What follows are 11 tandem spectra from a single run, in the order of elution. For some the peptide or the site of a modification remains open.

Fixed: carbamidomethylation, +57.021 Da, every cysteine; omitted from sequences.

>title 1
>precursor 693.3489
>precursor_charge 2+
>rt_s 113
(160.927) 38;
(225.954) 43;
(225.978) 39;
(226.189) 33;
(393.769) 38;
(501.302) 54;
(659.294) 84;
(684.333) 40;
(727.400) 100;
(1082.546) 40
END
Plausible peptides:
#1 KDTQADPEPEKK | 60%
Precursor neutral mass: 1384.683 Da
Peaks accounted for:
y4 501.302
y6 727.400
b6 659.294
parent-H2O++ 684.333

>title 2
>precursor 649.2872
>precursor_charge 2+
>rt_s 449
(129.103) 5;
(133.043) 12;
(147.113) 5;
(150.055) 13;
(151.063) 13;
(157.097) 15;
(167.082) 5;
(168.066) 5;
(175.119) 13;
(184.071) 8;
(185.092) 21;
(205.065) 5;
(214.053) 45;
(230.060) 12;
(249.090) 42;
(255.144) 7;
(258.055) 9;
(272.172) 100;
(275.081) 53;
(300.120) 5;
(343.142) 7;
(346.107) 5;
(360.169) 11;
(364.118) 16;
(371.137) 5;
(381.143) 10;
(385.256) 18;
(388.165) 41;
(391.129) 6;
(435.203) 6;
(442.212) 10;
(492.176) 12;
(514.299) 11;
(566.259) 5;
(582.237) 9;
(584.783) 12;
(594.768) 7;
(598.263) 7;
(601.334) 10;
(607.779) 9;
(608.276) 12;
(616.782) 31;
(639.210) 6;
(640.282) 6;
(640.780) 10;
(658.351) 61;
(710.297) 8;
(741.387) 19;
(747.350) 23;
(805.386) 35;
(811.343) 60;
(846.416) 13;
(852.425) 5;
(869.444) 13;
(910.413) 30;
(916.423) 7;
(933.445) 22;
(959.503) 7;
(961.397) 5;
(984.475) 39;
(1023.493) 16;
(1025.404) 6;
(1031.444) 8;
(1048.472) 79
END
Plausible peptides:
#1 CNLVTQM(+15.99)CQK | 99%
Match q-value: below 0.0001
Precursor neutral mass: 1296.560 Da
Order not fixed by the main ion series: C1-N2, C8-Q9
Peaks accounted for:
y1 147.113
y3 435.203
y4 582.237
y5 710.297
y6 811.343
y7 910.413
y8 1023.493
b2 275.081
b3 388.165
y1-H2O 129.103
y6-CH4SO 747.350
y7-CH4SO 846.416
y8-CH4SO 959.503
b2-NH3 258.055
b3-NH3 371.137
a1 133.043
a3 360.169
parent-H2O++ 640.282
parent-NH3++ 640.780

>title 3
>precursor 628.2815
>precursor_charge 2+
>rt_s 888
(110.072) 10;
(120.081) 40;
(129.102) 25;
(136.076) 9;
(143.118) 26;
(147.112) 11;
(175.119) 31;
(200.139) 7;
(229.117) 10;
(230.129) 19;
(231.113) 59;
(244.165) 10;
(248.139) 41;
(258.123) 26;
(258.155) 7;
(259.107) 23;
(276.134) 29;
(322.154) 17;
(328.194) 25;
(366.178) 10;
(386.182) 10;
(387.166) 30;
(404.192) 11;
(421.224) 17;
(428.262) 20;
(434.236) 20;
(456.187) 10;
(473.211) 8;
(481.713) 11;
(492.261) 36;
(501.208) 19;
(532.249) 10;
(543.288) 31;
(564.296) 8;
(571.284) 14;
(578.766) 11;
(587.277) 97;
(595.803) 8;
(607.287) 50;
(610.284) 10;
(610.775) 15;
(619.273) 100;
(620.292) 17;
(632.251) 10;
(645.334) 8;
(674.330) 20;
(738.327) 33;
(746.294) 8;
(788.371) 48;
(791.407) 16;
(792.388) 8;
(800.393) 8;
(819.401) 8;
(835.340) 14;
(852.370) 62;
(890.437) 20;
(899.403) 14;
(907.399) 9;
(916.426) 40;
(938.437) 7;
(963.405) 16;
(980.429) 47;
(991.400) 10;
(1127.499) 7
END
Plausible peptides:
#1 QFQNMDAVM(+15.99)R | 99%
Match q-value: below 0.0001
Precursor neutral mass: 1254.548 Da
Order not fixed by the main ion series: none
Peaks accounted for:
y1 175.119
y2 322.154
y3 421.224
y4 492.261
y5 607.287
y6 738.327
y7 852.370
y8 980.429
y9 1127.499
b2 276.134
b3 404.192
b7 835.340
y2-CH4SO 258.155
y4-CH4SO 428.262
y5-CH4SO 543.288
y6-CH4SO 674.330
y7-CH4SO 788.371
y8-CH4SO 916.426
y8-NH3 963.405
y8-H2O++ 481.713
b2-H2O 258.123
b2-NH3 259.107
b3-H2O 386.182
b3-NH3 387.166
b4-NH3 501.208
b5-NH3 632.251
b6-H2O 746.294
a2 248.139
parent-H2O++ 619.273
F immonium 120.081

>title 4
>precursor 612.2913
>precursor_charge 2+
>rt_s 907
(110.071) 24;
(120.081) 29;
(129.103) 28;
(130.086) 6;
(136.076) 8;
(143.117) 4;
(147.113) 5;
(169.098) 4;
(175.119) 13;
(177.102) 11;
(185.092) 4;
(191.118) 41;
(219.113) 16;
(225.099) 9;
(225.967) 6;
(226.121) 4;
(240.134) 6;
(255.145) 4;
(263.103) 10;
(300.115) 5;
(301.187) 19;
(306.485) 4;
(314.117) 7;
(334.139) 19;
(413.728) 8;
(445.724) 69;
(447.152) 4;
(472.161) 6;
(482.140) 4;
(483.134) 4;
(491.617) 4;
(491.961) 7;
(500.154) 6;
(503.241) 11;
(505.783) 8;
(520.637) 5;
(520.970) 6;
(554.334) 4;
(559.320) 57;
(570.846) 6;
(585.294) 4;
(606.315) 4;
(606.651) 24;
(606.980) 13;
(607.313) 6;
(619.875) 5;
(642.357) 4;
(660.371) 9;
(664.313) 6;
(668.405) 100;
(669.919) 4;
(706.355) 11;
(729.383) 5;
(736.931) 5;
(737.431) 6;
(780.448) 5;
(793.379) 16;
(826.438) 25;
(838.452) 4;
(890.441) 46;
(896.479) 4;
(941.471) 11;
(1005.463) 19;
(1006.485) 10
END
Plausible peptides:
#1 AFDPSM(+15.99)PSTVR | 99%
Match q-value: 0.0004
Precursor neutral mass: 1222.568 Da
Order not fixed by the main ion series: A1-F2, P7-V10
Peaks accounted for:
y1 175.119
y5 559.320
y6 706.355
y7 793.379
y8 890.441
y8++ 445.724
y9 1005.463
y9++ 503.241
b2 219.113
b3 334.139
y6-CH4SO 642.357
y8-CH4SO 826.438
y8-CH4SO++ 413.728
y9-CH4SO 941.471
a2 191.118
int PS 185.092
int FD 263.103
int DPSM(+15.99) 447.152
F immonium 120.081

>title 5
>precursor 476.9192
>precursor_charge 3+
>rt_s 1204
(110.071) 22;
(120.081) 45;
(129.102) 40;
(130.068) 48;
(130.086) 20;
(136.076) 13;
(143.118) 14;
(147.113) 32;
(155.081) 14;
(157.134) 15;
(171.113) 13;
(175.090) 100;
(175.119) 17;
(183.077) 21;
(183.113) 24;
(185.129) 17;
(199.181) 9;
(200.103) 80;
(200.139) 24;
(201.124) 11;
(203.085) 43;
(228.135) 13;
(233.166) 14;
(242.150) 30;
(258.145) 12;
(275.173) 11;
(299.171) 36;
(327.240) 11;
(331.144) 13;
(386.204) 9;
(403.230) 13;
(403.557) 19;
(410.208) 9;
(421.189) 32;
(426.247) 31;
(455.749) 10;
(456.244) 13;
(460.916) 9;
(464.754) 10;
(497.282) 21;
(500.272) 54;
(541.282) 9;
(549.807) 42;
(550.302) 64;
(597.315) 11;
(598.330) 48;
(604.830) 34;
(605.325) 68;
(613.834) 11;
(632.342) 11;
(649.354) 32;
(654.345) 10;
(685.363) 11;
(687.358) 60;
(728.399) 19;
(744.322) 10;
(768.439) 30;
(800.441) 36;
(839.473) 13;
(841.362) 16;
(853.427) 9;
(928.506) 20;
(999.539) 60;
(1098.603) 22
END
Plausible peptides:
#1 MAQVAQIHFQQK | 99%
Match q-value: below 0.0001
Precursor neutral mass: 1427.736 Da
Order not fixed by the main ion series: none
Peaks accounted for:
y1 147.113
y2 275.173
y3 403.230
y4 550.302
y5 687.358
y6 800.441
y7 928.506
y7++ 464.754
y8 999.539
y8++ 500.272
y9 1098.603
y9++ 549.807
y10++ 613.834
y11++ 649.354
b2 203.085
b3 331.144
y1-H2O 129.102
y1-NH3 130.086
y2-NH3 258.145
y3-NH3 386.204
y7-NH3++ 456.244
y10-NH3++ 605.325
a2 175.090
int VA-CO 143.118
int VA 171.113
int AQ 200.103
int QV-CO 200.139
int QV 228.135
int QI 242.150
int AQV 299.171
H immonium 110.071
F immonium 120.081

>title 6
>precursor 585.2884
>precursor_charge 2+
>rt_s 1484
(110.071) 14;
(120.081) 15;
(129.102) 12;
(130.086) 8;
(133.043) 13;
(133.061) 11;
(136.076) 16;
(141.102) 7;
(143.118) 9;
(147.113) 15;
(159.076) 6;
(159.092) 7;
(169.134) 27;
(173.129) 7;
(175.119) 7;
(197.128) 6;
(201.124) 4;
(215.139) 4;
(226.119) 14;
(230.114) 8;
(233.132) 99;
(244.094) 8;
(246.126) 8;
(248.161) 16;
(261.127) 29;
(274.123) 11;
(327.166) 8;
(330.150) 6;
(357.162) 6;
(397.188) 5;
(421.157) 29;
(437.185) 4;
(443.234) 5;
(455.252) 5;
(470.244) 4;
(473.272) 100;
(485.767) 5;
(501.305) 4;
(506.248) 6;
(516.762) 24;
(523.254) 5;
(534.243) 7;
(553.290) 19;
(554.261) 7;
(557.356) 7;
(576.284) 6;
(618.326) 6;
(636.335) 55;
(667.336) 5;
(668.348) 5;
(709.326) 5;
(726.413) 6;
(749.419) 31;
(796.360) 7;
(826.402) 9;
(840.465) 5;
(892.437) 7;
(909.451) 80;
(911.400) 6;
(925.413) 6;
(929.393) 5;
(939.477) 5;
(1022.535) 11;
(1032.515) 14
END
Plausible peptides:
#1 M(+15.99)LCIYPQTK | 99%
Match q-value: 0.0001
Precursor neutral mass: 1168.562 Da
Order not fixed by the main ion series: P6-Q7
Peaks accounted for:
y1 147.113
y2 248.161
y4 473.272
y5 636.335
y6 749.419
y7 909.451
y8 1022.535
b2 261.127
b3 421.157
b4 534.243
y1-H2O 129.102
y1-NH3 130.086
y5-H2O 618.326
b2-CH4SO 197.128
b3-CH4SO 357.162
b4-CH4SO 470.244
a2 233.132
a4 506.248
parent-CH4SO++ 553.290
parent-H2O++ 576.284
int PQ 226.119
int QT 230.114
int LC-CO 246.126
int LC 274.123
int PQT 327.166
int CIY 437.185
C(cam) immonium 133.043
Y immonium 136.076

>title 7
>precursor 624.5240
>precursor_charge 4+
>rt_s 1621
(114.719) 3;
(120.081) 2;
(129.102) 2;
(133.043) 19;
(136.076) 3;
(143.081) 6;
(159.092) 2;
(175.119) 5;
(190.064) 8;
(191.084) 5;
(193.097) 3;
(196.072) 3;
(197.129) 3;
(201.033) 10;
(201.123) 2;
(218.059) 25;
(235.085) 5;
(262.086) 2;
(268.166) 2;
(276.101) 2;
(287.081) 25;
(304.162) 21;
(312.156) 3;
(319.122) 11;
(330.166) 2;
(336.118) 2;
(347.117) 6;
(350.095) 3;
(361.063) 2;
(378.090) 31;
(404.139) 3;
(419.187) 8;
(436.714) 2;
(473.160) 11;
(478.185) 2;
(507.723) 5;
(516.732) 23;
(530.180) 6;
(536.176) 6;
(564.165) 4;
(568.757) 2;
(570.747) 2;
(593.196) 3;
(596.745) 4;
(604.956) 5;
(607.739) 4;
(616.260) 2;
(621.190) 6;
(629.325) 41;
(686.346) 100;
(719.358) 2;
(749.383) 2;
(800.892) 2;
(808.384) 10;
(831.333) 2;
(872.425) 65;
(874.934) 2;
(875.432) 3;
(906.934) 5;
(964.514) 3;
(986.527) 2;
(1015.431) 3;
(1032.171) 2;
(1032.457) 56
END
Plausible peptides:
#1 SMGYDEPDYGM(+15.99)GHPVHFSTVPR | 60%
Precursor neutral mass: 2494.067 Da
Peaks accounted for:
y1 175.119
y13++ 719.358
y14++ 800.892
y16++ 906.934
y16+++ 604.956
b3 276.101
y16-CH4SO++ 874.934
b5-H2O 536.176
a2 191.084
F immonium 120.081
Y immonium 136.076
y16-CH4SO++ iso1 875.432
Probable second peptide in the scan: GCCWGPLDER, 2+, precursor 625.26. Ions: b2 218.059, y2 304.162, b3 378.090, y3 419.187, b5 621.190, y5 629.325, y6 686.346, b7 831.333, y7 872.425, y8 1032.457

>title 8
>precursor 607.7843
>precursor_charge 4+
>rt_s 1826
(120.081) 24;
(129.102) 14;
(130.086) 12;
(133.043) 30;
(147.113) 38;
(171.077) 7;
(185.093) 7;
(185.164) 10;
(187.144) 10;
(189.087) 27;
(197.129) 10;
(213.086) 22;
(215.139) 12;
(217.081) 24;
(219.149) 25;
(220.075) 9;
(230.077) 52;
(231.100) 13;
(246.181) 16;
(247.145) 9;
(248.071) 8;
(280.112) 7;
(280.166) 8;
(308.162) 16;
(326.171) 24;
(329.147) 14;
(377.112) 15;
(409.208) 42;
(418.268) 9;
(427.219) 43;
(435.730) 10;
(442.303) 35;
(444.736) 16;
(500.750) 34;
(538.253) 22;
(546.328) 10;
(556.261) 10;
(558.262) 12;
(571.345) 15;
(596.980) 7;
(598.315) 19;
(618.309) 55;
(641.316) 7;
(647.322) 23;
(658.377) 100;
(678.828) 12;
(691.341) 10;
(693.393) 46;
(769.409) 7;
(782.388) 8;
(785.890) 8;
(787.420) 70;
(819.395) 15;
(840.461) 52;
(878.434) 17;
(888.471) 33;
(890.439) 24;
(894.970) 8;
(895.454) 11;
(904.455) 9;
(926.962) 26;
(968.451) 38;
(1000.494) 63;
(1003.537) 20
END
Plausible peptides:
#1 DNVCSPGGATIHALHVM(+15.99)ESGGFR | 90%
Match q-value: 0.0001
Precursor neutral mass: 2427.108 Da
Order not fixed by the main ion series: D1-N2, G7-A9, T10-I11, H12-R23
Peaks accounted for:
y12++ 678.828
y14++ 785.890
y17++ 878.434
y18++ 926.962
y18+++ 618.309
y19+++ 647.322
b2 230.077
b3 329.147
F immonium 120.081
C(cam) immonium 133.043

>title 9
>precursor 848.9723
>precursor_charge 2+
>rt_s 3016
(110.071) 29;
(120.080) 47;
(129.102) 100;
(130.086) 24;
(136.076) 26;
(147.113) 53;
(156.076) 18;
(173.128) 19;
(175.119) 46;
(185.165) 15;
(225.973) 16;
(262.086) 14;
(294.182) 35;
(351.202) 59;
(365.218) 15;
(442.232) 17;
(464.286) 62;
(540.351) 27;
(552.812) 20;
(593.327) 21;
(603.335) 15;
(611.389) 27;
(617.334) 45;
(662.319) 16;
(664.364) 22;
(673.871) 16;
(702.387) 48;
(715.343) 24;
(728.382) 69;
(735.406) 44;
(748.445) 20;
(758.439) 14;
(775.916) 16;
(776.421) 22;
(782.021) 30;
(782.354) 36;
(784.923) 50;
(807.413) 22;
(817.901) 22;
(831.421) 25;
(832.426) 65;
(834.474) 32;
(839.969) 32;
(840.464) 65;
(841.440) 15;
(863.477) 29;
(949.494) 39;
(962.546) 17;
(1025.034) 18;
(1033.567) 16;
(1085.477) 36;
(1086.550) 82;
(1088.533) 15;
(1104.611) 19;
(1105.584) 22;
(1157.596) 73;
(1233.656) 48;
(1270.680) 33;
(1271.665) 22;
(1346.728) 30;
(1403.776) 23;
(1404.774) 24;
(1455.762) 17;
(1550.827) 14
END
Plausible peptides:
#1 KLGQLAHDVAAELGFK | 99%
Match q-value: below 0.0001
Precursor neutral mass: 1695.930 Da
Order not fixed by the main ion series: G3-Q4
Peaks accounted for:
y1 147.113
y2 294.182
y3 351.202
y4 464.286
y5 593.327
y6 664.364
y7 735.406
y8 834.474
y9 949.494
y10 1086.550
y11 1157.596
y12 1270.680
y14 1455.762
y14++ 728.382
y15++ 784.923
b5 540.351
b6 611.389
b7 748.445
b8 863.477
b9 962.546
b10 1033.567
b11 1104.611
b11++ 552.812
b12 1233.656
b12++ 617.334
b13 1346.728
b13++ 673.871
b14 1403.776
b14++ 702.387
b15 1550.827
b15++ 775.916
y1-H2O 129.102
y1-NH3 130.086
y15-NH3++ 776.421
parent-H2O++ 839.969
parent-NH3++ 840.464
H immonium 110.071
F immonium 120.080
b14 iso1 1404.774

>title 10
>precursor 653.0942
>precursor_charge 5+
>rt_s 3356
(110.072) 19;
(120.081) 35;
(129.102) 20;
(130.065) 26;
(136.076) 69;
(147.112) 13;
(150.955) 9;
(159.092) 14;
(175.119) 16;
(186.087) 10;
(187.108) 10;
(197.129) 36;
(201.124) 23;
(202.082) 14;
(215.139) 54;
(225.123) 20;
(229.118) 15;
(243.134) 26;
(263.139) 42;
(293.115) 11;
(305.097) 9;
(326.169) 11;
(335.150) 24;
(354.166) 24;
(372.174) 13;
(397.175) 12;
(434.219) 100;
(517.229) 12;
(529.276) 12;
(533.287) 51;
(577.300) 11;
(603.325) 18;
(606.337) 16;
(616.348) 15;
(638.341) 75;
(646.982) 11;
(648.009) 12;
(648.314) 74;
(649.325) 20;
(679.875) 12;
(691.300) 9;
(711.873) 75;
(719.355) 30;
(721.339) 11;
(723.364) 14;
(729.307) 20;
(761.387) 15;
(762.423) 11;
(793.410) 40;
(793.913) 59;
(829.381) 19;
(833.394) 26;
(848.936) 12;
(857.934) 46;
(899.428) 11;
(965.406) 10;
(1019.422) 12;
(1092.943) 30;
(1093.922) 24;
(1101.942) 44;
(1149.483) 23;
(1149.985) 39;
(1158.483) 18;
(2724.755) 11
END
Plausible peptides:
#1 VEVYHEDSWGTVCDDHWSIINADVVCR | 90%
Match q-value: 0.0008
Precursor neutral mass: 3260.435 Da
Order not fixed by the main ion series: V1-E2, V3-S18
Peaks accounted for:
y1 175.119
y2 335.150
y3 434.219
y4 533.287
y5 648.314
y6 719.355
y7 833.394
b2 229.118
b18++ 1101.942
b19++ 1158.483
b18-H2O++ 1092.943
b19-H2O++ 1149.483
a2 201.124
H immonium 110.072
Y immonium 136.076
W immonium 159.092
b19-H2O++ iso1 1149.985

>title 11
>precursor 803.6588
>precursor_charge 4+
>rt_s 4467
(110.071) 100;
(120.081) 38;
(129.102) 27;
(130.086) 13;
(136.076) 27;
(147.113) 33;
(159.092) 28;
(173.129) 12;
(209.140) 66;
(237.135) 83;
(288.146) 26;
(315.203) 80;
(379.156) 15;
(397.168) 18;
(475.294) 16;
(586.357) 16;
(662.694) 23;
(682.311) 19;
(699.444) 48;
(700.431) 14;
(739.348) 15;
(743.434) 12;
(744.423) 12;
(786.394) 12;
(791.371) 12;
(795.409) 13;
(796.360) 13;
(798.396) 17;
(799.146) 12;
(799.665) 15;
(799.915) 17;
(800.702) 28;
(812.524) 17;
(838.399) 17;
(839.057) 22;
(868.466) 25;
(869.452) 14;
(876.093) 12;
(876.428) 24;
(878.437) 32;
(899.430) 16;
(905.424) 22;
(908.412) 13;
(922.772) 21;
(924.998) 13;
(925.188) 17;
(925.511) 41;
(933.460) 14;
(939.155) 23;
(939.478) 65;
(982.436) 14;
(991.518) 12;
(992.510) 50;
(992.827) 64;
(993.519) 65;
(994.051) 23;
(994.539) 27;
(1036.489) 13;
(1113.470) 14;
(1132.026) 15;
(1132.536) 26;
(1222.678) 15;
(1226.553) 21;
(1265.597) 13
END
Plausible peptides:
#1 HVCPSASGWMIHLEDGVISADHIISALPAK | 90%
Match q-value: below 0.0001
Precursor neutral mass: 3210.606 Da
Order not fixed by the main ion series: H1-V2, P4-W9, E14-I18, S19-D21, S25-L27, P28-A29
Peaks accounted for:
y1 147.113
y3 315.203
y6 586.357
y7 699.444
y8 812.524
y9++ 475.294
y12 1222.678
y17++ 868.466
y18++ 924.998
y19++ 993.519
y19+++ 662.694
y27+++ 939.155
y28+++ 992.510
b2 237.135
b3 397.168
b9 982.436
b10 1113.470
b11 1226.553
b12++ 682.311
b21++ 1132.026
b22+++ 800.702
b23+++ 838.399
b24+++ 876.093
y1-H2O 129.102
y1-NH3 130.086
b3-H2O 379.156
a2 209.140
parent-H2O++++ 799.146
H immonium 110.071
W immonium 159.092
b24+++ iso1 876.428
b21++ iso1 1132.536

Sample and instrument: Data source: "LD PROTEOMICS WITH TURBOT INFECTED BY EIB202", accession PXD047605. The sample is from Scophthalmus maximus. Liver homogenised in sucrose buffer, lipid droplets purified by ultracentrifugation and washing, proteins extracted; 4D label-free LC-MS/MS on Q Exactive HF. The sample: material: liver lipid droplets; time: 48 hours post-injection; treatment: PBS injection (control). Digested with trypsin. Instrument: Q Exactive HF, HCD.